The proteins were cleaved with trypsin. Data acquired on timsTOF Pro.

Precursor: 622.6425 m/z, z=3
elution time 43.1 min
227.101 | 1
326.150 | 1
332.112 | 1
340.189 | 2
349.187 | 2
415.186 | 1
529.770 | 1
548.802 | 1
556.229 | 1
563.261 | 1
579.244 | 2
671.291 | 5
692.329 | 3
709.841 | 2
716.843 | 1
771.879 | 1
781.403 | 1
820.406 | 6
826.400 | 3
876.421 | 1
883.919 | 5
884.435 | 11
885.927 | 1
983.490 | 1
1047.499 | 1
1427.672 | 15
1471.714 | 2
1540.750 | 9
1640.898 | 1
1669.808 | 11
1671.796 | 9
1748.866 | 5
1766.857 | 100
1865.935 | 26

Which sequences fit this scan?
1) VPEISDELYKIDDAMK (99%)

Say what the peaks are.
1766.857: y15+; 1427.672: y12+; 1669.808: y14+; 1540.750: y13+; 1748.866: y15-H2O+; 671.291: internal PEISDE; 883.919: y15++; 692.329: y6+; 826.400: y14-H2O++; 349.187: y3+; 579.244: y5+; 340.189: internal PEI; 983.490: y8+; 227.101: internal PE